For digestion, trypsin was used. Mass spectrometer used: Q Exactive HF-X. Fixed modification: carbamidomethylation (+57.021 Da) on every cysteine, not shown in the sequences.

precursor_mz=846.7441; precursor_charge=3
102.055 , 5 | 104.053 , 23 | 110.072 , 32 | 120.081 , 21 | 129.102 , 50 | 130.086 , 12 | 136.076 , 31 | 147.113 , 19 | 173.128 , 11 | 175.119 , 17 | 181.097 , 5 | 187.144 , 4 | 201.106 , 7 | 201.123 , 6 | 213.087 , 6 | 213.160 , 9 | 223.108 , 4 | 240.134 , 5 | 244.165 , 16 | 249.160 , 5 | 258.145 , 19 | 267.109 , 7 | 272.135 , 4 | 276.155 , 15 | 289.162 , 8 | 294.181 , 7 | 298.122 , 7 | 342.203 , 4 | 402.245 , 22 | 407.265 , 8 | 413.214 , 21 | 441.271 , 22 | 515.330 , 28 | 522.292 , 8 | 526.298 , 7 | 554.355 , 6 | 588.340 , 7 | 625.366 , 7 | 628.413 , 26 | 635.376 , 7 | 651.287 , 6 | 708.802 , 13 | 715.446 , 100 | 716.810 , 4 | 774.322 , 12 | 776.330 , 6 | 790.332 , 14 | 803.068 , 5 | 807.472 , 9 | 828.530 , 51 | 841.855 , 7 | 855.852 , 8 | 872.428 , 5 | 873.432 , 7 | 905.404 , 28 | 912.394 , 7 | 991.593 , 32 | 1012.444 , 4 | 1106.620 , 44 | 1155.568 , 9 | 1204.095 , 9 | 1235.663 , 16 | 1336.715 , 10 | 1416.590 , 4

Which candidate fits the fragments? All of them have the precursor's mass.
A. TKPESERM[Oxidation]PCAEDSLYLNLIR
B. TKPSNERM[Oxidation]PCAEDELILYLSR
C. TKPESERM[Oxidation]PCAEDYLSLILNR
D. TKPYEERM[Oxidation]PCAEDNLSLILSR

Chosen: C (TKPESERM[Oxidation]PCAEDYLSLILNR).

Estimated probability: 0.85
Other contenders: TKP[Oxidation]ESERMPCAEDYLSLILNR, probability 0.05; TKPESERMP[Oxidation]CAEDYLSLILNR, probability 0.05
Fragment ions, taking the likeliest candidate: 102.055 is Imm-E | 104.053 is Imm-M | 136.076 is Imm-Y | 173.128 is int. LS-CO | 175.119 is y1 | 201.123 is int. LS | 272.135 is y2-NH3 | 289.162 is y2 | 402.245 is y3 | 515.330 is y4 | 628.413 is y5 | 715.446 is y6 | 716.810 is b12^2 | 774.322 is b13^2 | 828.530 is y7 | 855.852 is b14^2 | 912.394 is b15^2 | 991.593 is y8 | 1106.620 is y9 | 1235.663 is y10